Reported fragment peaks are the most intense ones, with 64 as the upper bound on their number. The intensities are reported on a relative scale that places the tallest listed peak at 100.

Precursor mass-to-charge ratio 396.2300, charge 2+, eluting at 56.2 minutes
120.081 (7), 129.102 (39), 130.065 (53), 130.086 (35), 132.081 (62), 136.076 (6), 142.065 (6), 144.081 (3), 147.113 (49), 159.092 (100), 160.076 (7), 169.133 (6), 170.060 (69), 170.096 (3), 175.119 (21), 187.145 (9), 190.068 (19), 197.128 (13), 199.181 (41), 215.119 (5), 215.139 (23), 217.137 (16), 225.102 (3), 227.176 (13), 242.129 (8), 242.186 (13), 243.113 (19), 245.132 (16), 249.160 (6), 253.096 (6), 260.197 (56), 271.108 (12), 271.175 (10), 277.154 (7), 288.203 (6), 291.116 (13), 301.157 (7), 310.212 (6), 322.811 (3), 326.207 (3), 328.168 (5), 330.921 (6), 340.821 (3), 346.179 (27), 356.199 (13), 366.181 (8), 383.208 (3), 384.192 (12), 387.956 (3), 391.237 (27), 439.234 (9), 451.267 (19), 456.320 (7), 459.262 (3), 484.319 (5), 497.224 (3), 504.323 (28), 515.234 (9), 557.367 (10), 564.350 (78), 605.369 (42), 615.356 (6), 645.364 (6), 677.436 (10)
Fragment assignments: 129.102 is y1-H2O+ | 130.086 is y1-NH3+ | 147.113 is y1+ | 159.092 is Imm-W | 242.186 is y2-H2O+ | 260.197 is y2+ | 328.168 is internal TLM-H2O | 346.179 is internal TLM | 383.208 is b3-H2O+ | 391.237 is y3+ | 459.262 is internal TLMI | 504.323 is y4+ | 605.369 is y5+
Candidates, best first:
1. WTLMIK (prob. 0.99)
Modifications: none; Theoretical neutral mass: 790.4411 Da; Precursor error: +5.4 ppm; Share of listed intensity explained: 37%; Bond coverage: 5 of 5; Organism: Homo sapiens; Measured neutral mass: 790.445 Da; Order not shown by the fragments: none

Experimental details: The sample under study is from Homo sapiens. The protease here was trypsin. Fragmentation = HCD.